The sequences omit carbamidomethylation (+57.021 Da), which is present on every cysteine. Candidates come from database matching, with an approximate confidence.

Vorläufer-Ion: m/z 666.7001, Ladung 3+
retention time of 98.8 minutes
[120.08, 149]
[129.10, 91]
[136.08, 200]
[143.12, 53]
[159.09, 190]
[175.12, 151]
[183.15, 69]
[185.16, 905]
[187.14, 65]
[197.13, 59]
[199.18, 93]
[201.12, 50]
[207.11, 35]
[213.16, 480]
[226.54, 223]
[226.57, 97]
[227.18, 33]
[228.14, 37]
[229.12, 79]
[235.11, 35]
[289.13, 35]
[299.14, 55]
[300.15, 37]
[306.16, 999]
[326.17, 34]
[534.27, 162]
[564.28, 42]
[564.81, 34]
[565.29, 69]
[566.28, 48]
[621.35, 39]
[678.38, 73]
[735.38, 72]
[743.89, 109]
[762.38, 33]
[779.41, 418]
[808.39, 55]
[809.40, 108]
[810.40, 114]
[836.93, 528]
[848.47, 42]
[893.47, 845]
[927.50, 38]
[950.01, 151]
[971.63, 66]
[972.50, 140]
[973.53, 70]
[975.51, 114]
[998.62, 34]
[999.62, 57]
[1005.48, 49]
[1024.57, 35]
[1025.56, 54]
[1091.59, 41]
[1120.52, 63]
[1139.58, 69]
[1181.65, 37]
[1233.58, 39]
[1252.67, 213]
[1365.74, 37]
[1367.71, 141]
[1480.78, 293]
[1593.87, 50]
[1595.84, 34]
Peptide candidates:
1. VLLDAMNLRPILDLDMR, probability 99%
Modifications: none; Precursor mass error: -0.9 ppm; Intensity explained: 60%; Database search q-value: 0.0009; Neutral mass: 1997.078 Da
Ions assigned:
[120.08, 149] (none)
[129.10, 91] (none)
[136.08, 200] (none)
[143.12, 53] (none)
[159.09, 190] (none)
[175.12, 151] (y1)
[183.15, 69] (none)
[185.16, 905] (a2)
[187.14, 65] (none)
[197.13, 59] (none)
[199.18, 93] (internal LL-28)
[201.12, 50] (internal LD-28)
[207.11, 35] (none)
[213.16, 480] (b2)
[226.54, 223] (none)
[226.57, 97] (none)
[227.18, 33] (internal LL)
[228.14, 37] (internal NL)
[229.12, 79] (internal LD)
[235.11, 35] (none)
[289.13, 35] (y2-17)
[299.14, 55] (none)
[300.15, 37] (internal LDA)
[306.16, 999] (y2)
[326.17, 34] (none)
[534.27, 162] (y4)
[564.28, 42] (none)
[564.81, 34] (y9^2+)
[565.29, 69] (none)
[566.28, 48] (none)
[621.35, 39] (y10^2+)
[678.38, 73] (y11^2+)
[735.38, 72] (y12-17^2+)
[743.89, 109] (y12^2+)
[762.38, 33] (y6)
[779.41, 418] (y13^2+)
[808.39, 55] (none)
[809.40, 108] (none)
[810.40, 114] (none)
[836.93, 528] (y14^2+)
[848.47, 42] (none)
[893.47, 845] (y15^2+)
[927.50, 38] (none)
[950.01, 151] (y16^2+)
[971.63, 66] (none)
[972.50, 140] (none)
[973.53, 70] (none)
[975.51, 114] (none)
[998.62, 34] (none)
[999.62, 57] (none)
[1005.48, 49] (none)
[1024.57, 35] (none)
[1025.56, 54] (none)
[1091.59, 41] (none)
[1120.52, 63] (none)
[1139.58, 69] (none)
[1181.65, 37] (none)
[1233.58, 39] (none)
[1252.67, 213] (none)
[1365.74, 37] (none)
[1367.71, 141] (none)
[1480.78, 293] (none)
[1593.87, 50] (none)
[1595.84, 34] (none)

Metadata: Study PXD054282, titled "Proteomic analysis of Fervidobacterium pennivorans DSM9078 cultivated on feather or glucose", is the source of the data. The sample was prepared from Fervidobacterium pennivorans DSM 9078. Experimental condition: strain: DSM 9078; genome: CP003260. Digestion of the proteins employed trypsin. Spectra from Orbitrap Exploris 480.